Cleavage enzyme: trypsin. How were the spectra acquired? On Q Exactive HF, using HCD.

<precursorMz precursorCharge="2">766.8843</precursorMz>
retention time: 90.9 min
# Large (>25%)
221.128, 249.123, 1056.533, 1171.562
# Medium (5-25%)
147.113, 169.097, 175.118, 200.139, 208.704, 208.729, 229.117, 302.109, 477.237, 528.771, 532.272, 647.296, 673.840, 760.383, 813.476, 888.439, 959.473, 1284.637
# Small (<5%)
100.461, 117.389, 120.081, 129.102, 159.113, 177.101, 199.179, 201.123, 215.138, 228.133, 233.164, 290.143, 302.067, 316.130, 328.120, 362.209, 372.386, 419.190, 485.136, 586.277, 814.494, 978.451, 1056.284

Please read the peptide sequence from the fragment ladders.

The precursor appears at m/z 766.8843 with charge 2+; its neutral mass is 1531.754 Da.

y series read C-terminus first; origin at water plus a proton (19.018):
y1 175.118: +156.100 = R
y2 290.143: +115.025 = D
y3 419.190: +129.047 = E
y4 532.272: +113.082 = L/I
y5 647.296: +115.024 = D
y6 760.383: +113.087 = L/I
y7 888.439: +128.056 = Q
y8 959.473: +71.034 = A
y9 1056.533: +97.060 = P
y10 1171.562: +115.029 = D
y11 1284.637: +113.075 = L/I
Spacing between the final y ion and MH+: 248.12 = a gap consistent with F + T

The b ions, taken from the N-terminus, build up from a proton (1.007):
b2 249.123: +248.116 = a gap consistent with F + T
b3 362.209: +113.086 = L/I
b4 477.237: +115.028 = D

Combined: <248.116>LDPAQLDLEDR. These steps give only the mass of each gap. I and L are not distinguished.

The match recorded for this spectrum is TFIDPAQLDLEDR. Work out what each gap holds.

- TF: calculated 248.116, observed 248.116
Whole peptide: calculated 1531.752 Da, measured 1531.754.

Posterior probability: 99%
Peak labels:
120.081 → imm F
169.097 → int. PA
175.118 → y1
201.123 → int. ID-CO
221.128 → a2
229.117 → int. ID
249.123 → b2
290.143 → y2
362.209 → b3
419.190 → y3
477.237 → b4
528.771 → y9^2
532.272 → y4
586.277 → y10^2
647.296 → y5
760.383 → y6
888.439 → y7
959.473 → y8
1056.533 → y9
1171.562 → y10
1284.637 → y11